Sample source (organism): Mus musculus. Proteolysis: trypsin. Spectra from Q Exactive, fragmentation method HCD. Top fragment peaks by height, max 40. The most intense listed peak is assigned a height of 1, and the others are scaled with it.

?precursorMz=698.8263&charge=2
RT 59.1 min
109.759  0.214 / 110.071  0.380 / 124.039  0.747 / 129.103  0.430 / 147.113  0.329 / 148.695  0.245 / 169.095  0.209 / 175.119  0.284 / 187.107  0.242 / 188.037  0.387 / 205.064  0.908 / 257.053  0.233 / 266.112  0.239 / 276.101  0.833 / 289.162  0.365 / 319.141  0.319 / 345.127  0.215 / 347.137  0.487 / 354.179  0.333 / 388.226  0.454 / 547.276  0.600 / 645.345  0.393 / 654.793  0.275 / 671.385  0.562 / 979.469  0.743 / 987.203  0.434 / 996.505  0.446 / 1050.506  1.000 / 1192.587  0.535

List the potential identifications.
GM[Oxidation]AAAGNYAWVNR
Probability: 99%

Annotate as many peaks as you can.
* 1050.51 = y9
* 205.06 = b2
* 276.10 = b3
* 979.47 = y8
* 1192.59 = y11
* 347.14 = b4
* 388.23 = y3
* 645.35 = y5
* 289.16 = y2
* 319.14 = a4
* 175.12 = y1